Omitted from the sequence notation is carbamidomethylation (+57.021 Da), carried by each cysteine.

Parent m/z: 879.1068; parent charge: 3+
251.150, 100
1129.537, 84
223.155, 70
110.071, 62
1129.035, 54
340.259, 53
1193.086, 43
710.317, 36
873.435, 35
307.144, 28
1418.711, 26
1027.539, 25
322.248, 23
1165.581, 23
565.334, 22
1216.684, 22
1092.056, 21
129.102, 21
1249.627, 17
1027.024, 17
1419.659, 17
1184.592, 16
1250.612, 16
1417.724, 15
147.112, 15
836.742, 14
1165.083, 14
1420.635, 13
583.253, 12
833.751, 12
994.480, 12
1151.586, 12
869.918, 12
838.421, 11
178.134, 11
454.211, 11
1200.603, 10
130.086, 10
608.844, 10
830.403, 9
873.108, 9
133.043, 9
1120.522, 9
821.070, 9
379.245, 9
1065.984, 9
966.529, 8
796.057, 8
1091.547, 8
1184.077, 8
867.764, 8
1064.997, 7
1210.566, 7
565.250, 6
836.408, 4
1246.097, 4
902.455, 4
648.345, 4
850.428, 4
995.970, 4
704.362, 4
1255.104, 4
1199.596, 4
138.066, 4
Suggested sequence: HLKPGDRVAIEPGAPRENDEFCK (0.90)
Mass error: +0.5 ppm
Intensity explained: 66%
Protein match: Sorbitol dehydrogenase (SORD, Q00796)
Protein positions: 85-107
Neutral mass: 2634.299 Da
Order not fixed by the main ion series: P4-D6, R7-E11, P12-D19
Peaks accounted for: 110.071: Imm-H; 129.102: y1-H2O; 130.086: y1-NH3; 133.043: Imm-C(cam); 147.112: y1; 223.155: a2; 251.150: b2; 307.144: y2; 379.245: b3; 454.211: y3; 565.250: y4-H2O; 583.253: y4; 608.844: b11++; 648.345: b6; 710.317: y12++; 873.108: precursor-H2O+++; 873.435: precursor-NH3+++; 994.480: y17++; 1027.024: b19++; 1091.547: b20++; 1092.056: b20++ iso1; 1120.522: y20-NH3++; 1129.035: y20++; 1129.537: y20++ iso1; 1165.083: b21++; 1165.581: b21++ iso1; 1184.077: y21-H2O++; 1193.086: y21++; 1216.684: b11; 1249.627: y22++

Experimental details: The sample comes from Homo sapiens. Sample conditions: method: Q Exactive, LC-MS/MS. The protein sample was treated with trypsin for digestion. Method used for fragmentation: HCD.